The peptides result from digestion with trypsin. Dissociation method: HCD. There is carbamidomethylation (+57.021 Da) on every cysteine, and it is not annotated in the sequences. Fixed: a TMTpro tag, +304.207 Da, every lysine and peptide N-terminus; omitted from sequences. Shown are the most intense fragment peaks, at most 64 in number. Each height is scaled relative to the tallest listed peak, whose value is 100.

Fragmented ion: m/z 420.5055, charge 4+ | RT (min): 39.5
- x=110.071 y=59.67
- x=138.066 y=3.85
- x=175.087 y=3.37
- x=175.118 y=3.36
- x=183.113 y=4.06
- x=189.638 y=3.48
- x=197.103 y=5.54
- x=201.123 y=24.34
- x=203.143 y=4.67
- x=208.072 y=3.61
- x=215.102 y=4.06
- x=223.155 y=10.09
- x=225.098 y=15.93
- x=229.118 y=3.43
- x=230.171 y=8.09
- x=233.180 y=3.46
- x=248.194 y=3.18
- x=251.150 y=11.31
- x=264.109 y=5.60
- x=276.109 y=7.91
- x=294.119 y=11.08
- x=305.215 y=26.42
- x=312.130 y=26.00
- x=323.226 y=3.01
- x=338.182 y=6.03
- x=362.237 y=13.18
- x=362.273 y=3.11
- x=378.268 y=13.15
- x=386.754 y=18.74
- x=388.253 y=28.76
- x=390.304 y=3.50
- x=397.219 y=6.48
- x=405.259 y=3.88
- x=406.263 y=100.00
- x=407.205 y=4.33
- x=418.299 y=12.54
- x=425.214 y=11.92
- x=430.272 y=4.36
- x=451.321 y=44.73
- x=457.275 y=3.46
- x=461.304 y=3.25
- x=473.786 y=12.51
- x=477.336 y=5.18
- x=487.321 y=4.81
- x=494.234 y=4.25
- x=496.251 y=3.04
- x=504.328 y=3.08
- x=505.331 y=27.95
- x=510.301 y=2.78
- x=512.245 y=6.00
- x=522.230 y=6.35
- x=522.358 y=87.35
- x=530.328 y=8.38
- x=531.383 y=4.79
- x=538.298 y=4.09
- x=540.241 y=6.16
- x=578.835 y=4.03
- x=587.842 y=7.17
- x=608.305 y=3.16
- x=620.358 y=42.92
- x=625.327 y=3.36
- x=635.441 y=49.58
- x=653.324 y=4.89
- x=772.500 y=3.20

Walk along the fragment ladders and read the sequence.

The neutral mass of the precursor (m/z 420.5055, 4+) is 1677.993 Da.

Stepping through the y ions from the C-terminus, beginning from water plus a proton (19.018):
y1 451.321: +432.303 = K(+304.21)
y2 522.358: +71.037 = A
y3 635.441: +113.083 = L/I
y4 772.500: +137.059 = H
MH+ exceeds the last y ion by 906.50, corresponding to an unassigned stretch

Beginning at a proton (1.007), read the b ions from the N-terminus:
b1 406.263: +405.256 = T with the terminal +304.21
b2 505.331: +99.068 = V
b3 620.358: +115.027 = D

Across the two ladders, b 620.358 to the complement of y 772.500: 287.15 = a gap that could be M + R

Partial sequence: TVD<287.15>HLAK. Leu and Ile weigh the same, so both are written L.

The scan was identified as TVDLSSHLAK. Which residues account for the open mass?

287.15 = LSS (calculated 287.148)
The peptide's calculated mass is 1677.991 Da.

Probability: 99%
Annotation: 451.32 is y1 +K; 522.36 is y2 +A; 635.44 is y3 +L; 772.50 is y4 +H; 386.75 is y4²⁺; 430.27 is y5²⁺ +S; 473.79 is y6²⁺ +S; 530.33 is y7²⁺ +L; 587.84 is y8²⁺ +D; 406.26 is b1 +T; 505.33 is b2 +V; 620.36 is b3 +D; 578.84 is y8-H2O²⁺; 487.32 is b2-H2O; 378.27 is a1; 477.34 is a2; 183.11 is internal-LS-H2O; 197.10 is internal-SH-CO; 201.12 is internal-LS; 215.10 is internal-VD; 223.16 is internal-HL-CO; 225.10 is internal-SH; 229.12 is internal-DL; 251.15 is internal-HL; 294.12 is internal-SSH-H2O; 312.13 is internal-SSH; 338.18 is internal-SHL; 425.21 is internal-LSSH; 110.07 is H immonium; 305.22 is cleaved tag